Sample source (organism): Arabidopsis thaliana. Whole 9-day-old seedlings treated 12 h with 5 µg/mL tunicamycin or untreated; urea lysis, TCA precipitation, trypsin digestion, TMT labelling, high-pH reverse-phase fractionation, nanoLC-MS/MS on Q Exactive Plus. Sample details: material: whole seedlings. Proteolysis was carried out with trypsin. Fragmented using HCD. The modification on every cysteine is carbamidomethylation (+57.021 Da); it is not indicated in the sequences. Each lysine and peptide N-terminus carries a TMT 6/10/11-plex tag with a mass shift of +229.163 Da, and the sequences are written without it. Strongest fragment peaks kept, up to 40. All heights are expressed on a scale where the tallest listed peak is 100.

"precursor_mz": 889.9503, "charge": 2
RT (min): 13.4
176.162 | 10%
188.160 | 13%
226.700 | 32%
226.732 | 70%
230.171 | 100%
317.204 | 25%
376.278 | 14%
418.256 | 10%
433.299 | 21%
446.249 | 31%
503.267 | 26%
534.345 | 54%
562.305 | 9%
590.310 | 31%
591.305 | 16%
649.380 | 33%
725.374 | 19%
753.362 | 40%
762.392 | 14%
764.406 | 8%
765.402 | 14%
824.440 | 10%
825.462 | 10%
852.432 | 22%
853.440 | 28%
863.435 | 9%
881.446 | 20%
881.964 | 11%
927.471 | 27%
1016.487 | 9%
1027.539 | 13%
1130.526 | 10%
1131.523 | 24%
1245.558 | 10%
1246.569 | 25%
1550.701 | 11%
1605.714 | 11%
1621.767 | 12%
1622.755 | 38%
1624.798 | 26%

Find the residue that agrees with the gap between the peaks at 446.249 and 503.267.
Gap 57.018: glycine (G), residue mass 57.021.

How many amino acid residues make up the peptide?
A total of 12 residues.

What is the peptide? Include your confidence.
  SEGSYVYDDTGK	0.99

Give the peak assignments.
tag ion (230.171), b1 (317.204), y1 (376.278), a2 (418.256), y2 (433.299), b2 (446.249), b3 (503.267), y3 (534.345), a4 (562.305), b4 (590.310), b4 isotope (591.305), y4 (649.380), a5 (725.374), b5 (753.362), y5 (764.406), a6 (824.440), b6 (852.432), precursor-NH3^2 (881.446), y6 (927.471), b8 (1130.526), b9 (1245.558)

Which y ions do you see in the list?
y1, y2, y3, y4, y5 and y6.

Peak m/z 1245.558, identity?
The peak at m/z 1245.558 is the ion b9, which here means the first 9 residues (SEGSYVYDD), charge 1+.